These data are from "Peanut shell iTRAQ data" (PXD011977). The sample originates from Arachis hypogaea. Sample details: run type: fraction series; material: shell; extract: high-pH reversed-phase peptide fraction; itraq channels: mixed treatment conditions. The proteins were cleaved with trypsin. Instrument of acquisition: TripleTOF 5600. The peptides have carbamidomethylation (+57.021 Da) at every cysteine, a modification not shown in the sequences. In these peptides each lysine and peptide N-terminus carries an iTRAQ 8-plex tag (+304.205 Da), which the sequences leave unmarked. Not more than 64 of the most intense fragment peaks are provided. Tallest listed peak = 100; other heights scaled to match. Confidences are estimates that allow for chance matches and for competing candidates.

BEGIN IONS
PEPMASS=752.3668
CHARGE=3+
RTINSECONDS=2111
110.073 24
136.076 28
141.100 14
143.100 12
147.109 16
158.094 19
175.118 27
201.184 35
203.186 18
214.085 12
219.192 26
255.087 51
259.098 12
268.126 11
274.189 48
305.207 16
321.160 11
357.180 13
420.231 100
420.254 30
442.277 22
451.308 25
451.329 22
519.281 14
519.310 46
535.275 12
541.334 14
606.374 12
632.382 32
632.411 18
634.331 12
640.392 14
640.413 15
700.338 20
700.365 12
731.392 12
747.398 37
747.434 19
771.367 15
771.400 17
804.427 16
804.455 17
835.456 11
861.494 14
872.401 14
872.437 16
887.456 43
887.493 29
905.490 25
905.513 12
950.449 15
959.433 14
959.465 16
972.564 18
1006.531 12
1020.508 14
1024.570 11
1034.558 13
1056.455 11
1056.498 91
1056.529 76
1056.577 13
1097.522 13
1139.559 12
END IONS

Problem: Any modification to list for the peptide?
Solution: Yes. To be listed: oxidation on M8.

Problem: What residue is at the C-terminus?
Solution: That is arginine (R).

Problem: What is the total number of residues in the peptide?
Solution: Its length is 18 residues.

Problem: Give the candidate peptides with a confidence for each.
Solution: DVLDGTFM[Oxidation]PSTAFTGGYR (prob. 0.99)

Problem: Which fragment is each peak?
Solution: 136.076 [imm Y], 158.094 [y1-17], 175.118 [y1], 321.160 [y2-17], 420.231 [b1], 519.310 [b2], 632.382 [b3], 700.338 [y6], 771.367 [y7], 804.427 [b5], 872.437 [y8], 887.493 [b6-18], 905.490 [b6], 959.465 [y9], 1034.558 [b7-18], 1056.498 [y10]

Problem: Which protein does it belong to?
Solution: Allene oxide synthase (Ahy_A03g016596, A0A445E3T0), residues 96 to 113; it is shared, with other genes numbering 1.

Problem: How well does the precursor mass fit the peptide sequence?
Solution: We calculate m/z 752.3700, so the error is -4.3 ppm.

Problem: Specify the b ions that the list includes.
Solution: b1, b2, b3, b5 and b6.

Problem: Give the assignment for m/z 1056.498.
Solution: The identity of the m/z 1056.498 peak is y10: the last 10 residues (PSTAFTGGYR), charge 1+.